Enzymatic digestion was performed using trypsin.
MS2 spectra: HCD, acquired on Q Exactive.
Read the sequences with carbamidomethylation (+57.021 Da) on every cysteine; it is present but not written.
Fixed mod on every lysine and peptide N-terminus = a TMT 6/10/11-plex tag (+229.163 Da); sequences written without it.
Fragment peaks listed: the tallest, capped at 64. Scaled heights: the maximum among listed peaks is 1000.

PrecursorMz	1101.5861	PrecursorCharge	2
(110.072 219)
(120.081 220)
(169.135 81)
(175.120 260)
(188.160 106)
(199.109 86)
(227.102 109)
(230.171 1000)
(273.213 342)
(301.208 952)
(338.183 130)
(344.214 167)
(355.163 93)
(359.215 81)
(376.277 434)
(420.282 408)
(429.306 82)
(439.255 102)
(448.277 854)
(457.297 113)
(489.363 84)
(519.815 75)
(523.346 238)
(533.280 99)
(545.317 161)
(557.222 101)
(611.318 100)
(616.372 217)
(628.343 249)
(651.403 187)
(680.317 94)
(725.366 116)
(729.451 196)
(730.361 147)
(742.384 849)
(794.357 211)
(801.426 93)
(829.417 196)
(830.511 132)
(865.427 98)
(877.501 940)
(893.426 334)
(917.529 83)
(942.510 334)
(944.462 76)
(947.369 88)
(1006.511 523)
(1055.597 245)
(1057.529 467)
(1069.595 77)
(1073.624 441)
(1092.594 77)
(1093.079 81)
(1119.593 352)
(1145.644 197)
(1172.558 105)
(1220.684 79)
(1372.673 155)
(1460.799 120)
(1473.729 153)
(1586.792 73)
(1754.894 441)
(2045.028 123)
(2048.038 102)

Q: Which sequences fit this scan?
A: AFPALTSLDLSDNPGLGER
Confidence: 99%

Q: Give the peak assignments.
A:
  120.081 imm F
  175.120 y1
  230.171 intact tag
  273.213 a1
  301.208 b1
  420.282 a2
  448.277 b2
  611.318 y6-NH3
  616.372 b4
  628.343 y6
  725.366 y7-NH3
  729.451 b5
  742.384 y7
  917.529 b7
  1057.529 y10
  1093.079 parent-NH3++
  1145.644 b9
  1172.558 y11
  1372.673 y13
  1460.799 b12
  1473.729 y14
  1586.792 y15
  1754.894 y17

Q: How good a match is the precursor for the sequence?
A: We calculate m/z 1101.5838, so the error is +2.1 ppm.

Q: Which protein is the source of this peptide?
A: Monocyte differentiation antigen CD14 (CD14, P08571), residues 192 to 210.

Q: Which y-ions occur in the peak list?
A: y1, y6, y7, y10, y11, y13, y14, y15 and y17.